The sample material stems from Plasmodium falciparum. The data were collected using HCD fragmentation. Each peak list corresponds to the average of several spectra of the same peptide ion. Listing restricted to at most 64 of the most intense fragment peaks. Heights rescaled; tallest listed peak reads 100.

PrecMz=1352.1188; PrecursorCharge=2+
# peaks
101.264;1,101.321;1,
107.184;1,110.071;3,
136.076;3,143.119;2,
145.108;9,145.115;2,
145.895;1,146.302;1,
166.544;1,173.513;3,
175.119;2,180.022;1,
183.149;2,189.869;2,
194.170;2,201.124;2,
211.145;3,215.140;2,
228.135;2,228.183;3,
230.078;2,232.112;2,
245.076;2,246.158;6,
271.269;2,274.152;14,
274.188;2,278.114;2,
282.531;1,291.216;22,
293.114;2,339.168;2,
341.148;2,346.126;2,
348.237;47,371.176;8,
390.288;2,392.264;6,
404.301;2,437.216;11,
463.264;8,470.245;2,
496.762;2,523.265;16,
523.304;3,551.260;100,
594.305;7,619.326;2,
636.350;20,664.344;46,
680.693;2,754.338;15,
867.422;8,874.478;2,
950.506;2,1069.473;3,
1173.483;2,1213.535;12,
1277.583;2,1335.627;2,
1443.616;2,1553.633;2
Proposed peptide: (+144.10)-EYNIPLC(+57.02)VQNDGSSDIC(+57.02)MDGK(+144.10)
Assignment confidence: 0.99
Mods: an iTRAQ 4-plex tag on the N-terminus, carbamidomethylation on C7, carbamidomethylation on C17 and an iTRAQ 4-plex tag on K21
Theoretical neutral mass: 2702.2230 Da
Residues the ladder does not order: P5-L6, C7-D11, G12-S13, S14-D15
Fragment matches: 551.260 -> b3, 348.237 -> y2, 664.344 -> b4, 291.216 -> y1, 636.350 -> a4, 523.265 -> a3, 754.338 -> y5, 274.152 -> b1, 1213.535 -> y10, 437.216 -> b2, 145.108 -> intact tag, 463.264 -> y3, 371.176 -> int PLC(+57.02), 867.422 -> y6, 594.305 -> y4, 246.158 -> a1, 136.076 -> immonium Y, 211.145 -> int IP, 1069.473 -> y8, 874.478 -> b6, 183.149 -> int IP-CO, 228.135 -> int NI, 1553.633 -> y13-NH3, 470.245 -> int PLC(+57.02)V, 278.114 -> int YN, 274.188 -> y1-NH3, 230.078 -> int ND